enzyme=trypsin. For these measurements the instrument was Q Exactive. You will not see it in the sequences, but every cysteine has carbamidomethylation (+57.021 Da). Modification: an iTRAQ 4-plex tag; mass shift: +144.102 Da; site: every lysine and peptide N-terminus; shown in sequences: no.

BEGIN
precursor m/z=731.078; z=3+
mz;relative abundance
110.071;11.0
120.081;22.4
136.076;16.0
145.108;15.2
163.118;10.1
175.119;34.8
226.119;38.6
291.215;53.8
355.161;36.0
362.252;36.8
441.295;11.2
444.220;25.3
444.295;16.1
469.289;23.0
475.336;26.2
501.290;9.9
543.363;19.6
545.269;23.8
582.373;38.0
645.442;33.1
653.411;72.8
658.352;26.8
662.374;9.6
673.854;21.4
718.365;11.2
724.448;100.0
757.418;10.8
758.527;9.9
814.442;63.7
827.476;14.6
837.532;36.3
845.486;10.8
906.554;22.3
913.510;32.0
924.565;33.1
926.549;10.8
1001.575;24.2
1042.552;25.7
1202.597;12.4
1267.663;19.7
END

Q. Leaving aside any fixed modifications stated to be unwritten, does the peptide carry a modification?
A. The answer is no.

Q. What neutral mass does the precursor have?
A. By the relation M = (m/z − 1.00728) × 3, M is 2190.212 Da.

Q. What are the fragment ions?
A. y1 at 175.119, y4 at 444.220, y5 at 545.269, y6 at 658.352, y7 at 757.418, y8 at 814.442, y9 at 913.510, y10 at 1042.552, y12 at 1267.663, b4 at 469.289, b5 at 582.373, b6 at 653.411, b7 at 724.448, b8 at 837.532, b9 at 924.565, b9-18 at 906.554, a4 at 441.295, internal PQ at 226.119, internal PQE at 355.161, tag ion at 145.108

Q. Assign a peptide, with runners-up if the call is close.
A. PGGLLAAISPQEVGVLTGPDR
Conf.: very high

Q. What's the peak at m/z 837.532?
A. m/z 837.532 is due to b8, that is, the first 8 residues (PGGLLAAI), charge 1+.

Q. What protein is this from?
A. Profilin-3 (Pfn3, Q9DAD6), residues 36 to 56.